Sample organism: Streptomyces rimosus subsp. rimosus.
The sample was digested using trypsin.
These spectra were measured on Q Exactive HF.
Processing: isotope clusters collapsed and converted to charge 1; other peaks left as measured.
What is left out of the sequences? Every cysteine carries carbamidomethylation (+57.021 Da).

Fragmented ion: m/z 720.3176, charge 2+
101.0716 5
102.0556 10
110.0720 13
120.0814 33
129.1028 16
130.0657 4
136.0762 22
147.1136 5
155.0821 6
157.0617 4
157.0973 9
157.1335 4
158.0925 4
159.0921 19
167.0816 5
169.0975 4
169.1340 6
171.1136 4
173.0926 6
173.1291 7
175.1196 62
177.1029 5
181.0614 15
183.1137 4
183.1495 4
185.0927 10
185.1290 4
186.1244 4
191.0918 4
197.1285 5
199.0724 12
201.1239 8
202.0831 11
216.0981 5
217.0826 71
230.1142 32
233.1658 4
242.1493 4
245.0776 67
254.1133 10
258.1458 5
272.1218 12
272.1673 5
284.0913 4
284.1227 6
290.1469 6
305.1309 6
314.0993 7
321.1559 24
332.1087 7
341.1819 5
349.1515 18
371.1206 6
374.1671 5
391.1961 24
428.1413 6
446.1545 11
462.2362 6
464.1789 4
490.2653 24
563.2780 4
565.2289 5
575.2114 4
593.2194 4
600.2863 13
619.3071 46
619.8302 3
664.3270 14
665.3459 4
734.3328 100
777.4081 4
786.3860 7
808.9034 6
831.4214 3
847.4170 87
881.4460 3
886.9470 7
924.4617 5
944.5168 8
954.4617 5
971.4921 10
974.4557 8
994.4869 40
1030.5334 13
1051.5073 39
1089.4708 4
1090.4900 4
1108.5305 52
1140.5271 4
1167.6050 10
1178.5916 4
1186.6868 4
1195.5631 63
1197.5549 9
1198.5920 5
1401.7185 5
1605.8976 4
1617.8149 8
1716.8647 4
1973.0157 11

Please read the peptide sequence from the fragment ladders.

The 2+ precursor at m/z 720.3176 corresponds to a neutral mass of 1438.621 Da.

y series, read from the C-terminus, beginning at water plus a proton (19.018):
y1 175.1196: +156.1018 = R
y2 290.1469: +115.0273 = D
y3 391.1961: +101.0492 = T
y4 490.2653: +99.0692 = V
y5 619.3071: +129.0418 = E
y6 734.3328: +115.0257 = D
y7 847.4170: +113.0842 = L/I
y8 994.4869: +147.0699 = F
y9 1051.5073: +57.0204 = G
y10 1108.5305: +57.0232 = G
y11 1195.5631: +87.0326 = S
From the last y ion to the intact peptide (MH+): 244.06 = a gap consistent with D + E

b-ion series, N-terminus onward, starting at 1.007 (a proton):
b2 245.0776: +244.0703 = a gap consistent with D + E, or M(+15.99) + P
b3 332.1087: +87.0311 = S
b? 446.1545: +114.0458 = tentatively N, or G + G
b? 593.2194: +147.0649 = F

Partial sequence: <gap 244.0703>SGGFLDEVTDR. Mass does not tell L from I, so L stands for either.

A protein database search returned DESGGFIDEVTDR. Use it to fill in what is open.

244.0703: DE, 244.070 by calculation
Calculated mass 1438.621 Da; observed 1438.621 Da.

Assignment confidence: near certain
Fragment matches: Imm-E (102.0556) | Imm-F (120.0814) | y_1-17 (158.0925) | int VT-28 (173.1291) | y_1 (175.1196) | int VT-18 (183.1137) | int VT (201.1239) | int SGG (202.0831) | a_2 (217.0826) | b_2 (245.0776) | y_2 (290.1469) | b_3-18 (314.0993) | b_3 (332.1087) | int SGGF (349.1515) | b_4-18 (371.1206) | y_3-17 (374.1671) | y_3 (391.1961) | b_5-18 (428.1413) | b_5 (446.1545) | y_4 (490.2653) | a_6 (565.2289) | b_6-18 (575.2114) | b_6 (593.2194) | y_5 (619.3071) | y_6 (734.3328) | y_7 (847.4170) | y_8 (994.4869) | y_9 (1051.5073) | y_10 (1108.5305) | y_11 (1195.5631)